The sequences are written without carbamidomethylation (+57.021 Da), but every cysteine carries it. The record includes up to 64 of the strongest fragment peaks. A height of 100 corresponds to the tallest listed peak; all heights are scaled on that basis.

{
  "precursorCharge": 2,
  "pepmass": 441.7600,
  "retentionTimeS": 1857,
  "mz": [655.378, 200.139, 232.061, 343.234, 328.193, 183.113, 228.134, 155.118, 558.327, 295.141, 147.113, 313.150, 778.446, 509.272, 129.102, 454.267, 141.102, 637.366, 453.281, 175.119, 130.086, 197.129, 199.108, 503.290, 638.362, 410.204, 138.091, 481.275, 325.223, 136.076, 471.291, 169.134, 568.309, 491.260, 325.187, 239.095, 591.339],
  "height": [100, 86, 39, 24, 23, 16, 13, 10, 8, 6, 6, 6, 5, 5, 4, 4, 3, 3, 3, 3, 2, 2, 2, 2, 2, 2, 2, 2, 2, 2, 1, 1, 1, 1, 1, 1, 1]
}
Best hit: NLPSQPVK
Reliability: 90%
Also possible: n/a
Calculated mass: 881.4971 Da; Bond coverage: 5 of 7; From protein: Vasculin (GPBP1, Q86WP2); Position in protein: 193-200; Neutral mass: 881.505 Da
Fragment ions: 655.38 [y6] | 200.14 [a2] | 343.23 [y3] | 328.19 [y6^2] | 228.13 [b2] | 558.33 [y5] | 295.14 [int PSQ-H2O] | 147.11 [y1] | 313.15 [int PSQ] | 509.27 [int PSQPV] | 129.10 [y1-H2O] | 454.27 [y4-NH3] | 637.37 [y6-H2O] | 453.28 [y4-H2O] | 130.09 [y1-NH3] | 197.13 [int PV] | 410.20 [int PSQP] | 325.22 [y3-H2O] | 471.29 [y4] | 169.13 [int PV-CO] | 325.19 [b3]

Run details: The analysed material came from Homo sapiens. Fragmentation type: HCD.